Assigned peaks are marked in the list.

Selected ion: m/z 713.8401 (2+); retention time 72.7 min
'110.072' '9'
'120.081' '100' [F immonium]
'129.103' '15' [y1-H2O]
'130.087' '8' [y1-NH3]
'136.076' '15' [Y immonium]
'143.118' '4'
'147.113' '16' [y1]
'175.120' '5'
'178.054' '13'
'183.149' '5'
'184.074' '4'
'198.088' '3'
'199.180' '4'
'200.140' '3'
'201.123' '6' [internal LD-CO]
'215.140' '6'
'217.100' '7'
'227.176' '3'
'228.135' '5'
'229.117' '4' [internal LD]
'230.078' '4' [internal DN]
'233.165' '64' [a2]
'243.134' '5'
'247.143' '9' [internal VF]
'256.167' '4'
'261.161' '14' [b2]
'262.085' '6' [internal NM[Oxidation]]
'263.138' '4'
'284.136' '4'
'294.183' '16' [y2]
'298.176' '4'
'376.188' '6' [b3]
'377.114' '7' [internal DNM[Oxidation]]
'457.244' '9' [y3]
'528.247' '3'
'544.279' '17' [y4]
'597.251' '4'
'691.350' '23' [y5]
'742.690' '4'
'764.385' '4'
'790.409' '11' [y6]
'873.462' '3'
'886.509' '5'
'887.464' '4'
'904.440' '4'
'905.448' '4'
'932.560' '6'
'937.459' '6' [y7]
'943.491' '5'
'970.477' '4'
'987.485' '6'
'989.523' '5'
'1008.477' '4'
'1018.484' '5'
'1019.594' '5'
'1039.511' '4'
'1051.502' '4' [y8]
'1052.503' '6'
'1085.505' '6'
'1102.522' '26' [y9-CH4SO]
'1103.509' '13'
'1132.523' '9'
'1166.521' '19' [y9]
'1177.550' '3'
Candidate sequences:
1. FLDNM[Oxidation]VFSYFK	confident
Formula: C69H95N13O18S | Monoisotopic mass: 1425.6639 Da | Intensity explained: 66% | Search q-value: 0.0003 | Species: Danio rerio

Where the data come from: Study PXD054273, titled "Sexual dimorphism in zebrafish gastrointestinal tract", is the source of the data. The origin of the sample is Danio rerio. Sample conditions: material: gastrointestinal tract. The proteins were cleaved with trypsin. Which instrument and fragmentation? Q Exactive HF and HCD.